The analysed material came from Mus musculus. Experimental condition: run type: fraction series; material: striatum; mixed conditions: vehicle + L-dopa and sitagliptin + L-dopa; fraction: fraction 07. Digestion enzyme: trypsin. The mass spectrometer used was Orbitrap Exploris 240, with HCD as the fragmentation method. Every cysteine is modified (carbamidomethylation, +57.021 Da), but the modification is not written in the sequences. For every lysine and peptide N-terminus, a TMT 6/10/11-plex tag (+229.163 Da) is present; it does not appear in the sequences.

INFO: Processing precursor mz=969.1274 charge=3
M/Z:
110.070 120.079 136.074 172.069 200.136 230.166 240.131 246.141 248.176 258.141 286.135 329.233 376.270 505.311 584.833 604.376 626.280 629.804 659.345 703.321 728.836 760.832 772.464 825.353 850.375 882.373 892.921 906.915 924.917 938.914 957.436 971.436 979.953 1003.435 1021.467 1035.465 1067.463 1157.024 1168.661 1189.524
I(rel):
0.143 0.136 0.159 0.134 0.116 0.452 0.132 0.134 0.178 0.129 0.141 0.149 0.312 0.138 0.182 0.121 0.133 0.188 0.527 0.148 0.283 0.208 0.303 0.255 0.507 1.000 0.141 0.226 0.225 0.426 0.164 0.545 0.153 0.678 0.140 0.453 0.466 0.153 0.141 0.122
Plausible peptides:
1. VTNDARENEM[Oxidation]DENLEQVSGIIGNL | probable, 90%
Mods: oxidation on M10
Chemical formula: C116[13C]4H198N33[15N]O47S
Theoretical neutral mass: 2904.3974 Da
Error: -12.7 ppm
Intensity explained: 50%
Cleavages seen: 11 of 23
Precursor neutral mass: 2904.360 Da
Order not fixed by the main ion series: T2-D4, A5-E9, V17-G22, N23-L24
Fragment assignments: 172.07 (internal-GN), 230.17 (whole tag), 240.13 (internal-SGI-H2O), 246.14 (y2), 258.14 (internal-SGI), 286.14 (y3-NH3), 329.23 (b1), 629.80 (b9²⁺), 659.35 (b4), 703.32 (b10²⁺), 760.83 (b11²⁺), 825.35 (b12²⁺), 882.37 (b13²⁺), 938.91 (b14²⁺), 1003.44 (b15²⁺), 1067.46 (b16²⁺)